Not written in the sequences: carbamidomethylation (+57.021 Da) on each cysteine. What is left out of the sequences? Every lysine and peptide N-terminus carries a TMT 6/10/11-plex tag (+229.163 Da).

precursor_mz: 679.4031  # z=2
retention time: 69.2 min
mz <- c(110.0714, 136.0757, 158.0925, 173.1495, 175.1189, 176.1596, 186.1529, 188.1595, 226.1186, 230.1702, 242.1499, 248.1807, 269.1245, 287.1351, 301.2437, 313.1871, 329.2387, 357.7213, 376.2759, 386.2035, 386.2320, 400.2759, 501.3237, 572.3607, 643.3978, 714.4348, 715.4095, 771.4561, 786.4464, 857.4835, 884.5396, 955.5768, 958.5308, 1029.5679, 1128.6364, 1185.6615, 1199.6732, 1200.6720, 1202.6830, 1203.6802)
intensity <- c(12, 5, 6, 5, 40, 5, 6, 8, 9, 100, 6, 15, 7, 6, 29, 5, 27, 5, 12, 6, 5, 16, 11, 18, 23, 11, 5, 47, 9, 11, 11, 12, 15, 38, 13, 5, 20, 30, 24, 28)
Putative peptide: VATAAAGLAVER
Reliability: 0.99
Calculated monoisotopic mass: 1356.7928 Da
Cleavages seen: 10 of 11
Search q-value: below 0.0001
Protein match: Synaptotagmin-7 (Syt7, A0A498WGM0)
Residues: 125-136
Neutral mass: 1356.792 Da
Order not fixed by the main ion series: V10-E11
Annotated peaks: 158.0925 (y1-NH3), 175.1189 (y1), 230.1702 (tag ion), 242.1499 (internal-AGL), 287.1351 (y2-NH3), 301.2437 (a1), 313.1871 (internal-AAGL), 329.2387 (b1), 386.2035 (y3-NH3), 400.2759 (b2), 501.3237 (b3), 572.3607 (b4), 643.3978 (b5), 714.4348 (b6), 715.4095 (y7), 771.4561 (b7), 786.4464 (y8), 857.4835 (y9), 884.5396 (b8), 955.5768 (b9), 958.5308 (y10), 1029.5679 (y11)

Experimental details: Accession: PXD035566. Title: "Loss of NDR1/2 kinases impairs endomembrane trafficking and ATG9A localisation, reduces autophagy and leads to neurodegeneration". The sample was prepared from Mus musculus. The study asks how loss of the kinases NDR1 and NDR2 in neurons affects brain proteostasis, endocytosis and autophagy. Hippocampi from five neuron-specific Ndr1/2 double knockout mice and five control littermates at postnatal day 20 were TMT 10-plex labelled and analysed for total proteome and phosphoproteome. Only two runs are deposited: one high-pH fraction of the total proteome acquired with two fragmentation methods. Sample conditions: strain: C57BL/6J background; material: hippocampus; time: postnatal day 20; extract: total proteome (phospho-enrichment flow-through), high-pH reversed-phase fraction; tmt mix: 5 control and 5 Ndr1/2 double knockout hippocampi; fraction: high-pH fraction 4. Cleaved with trypsin. For these measurements the instrument was Orbitrap Eclipse and fragmentation was done by HCD.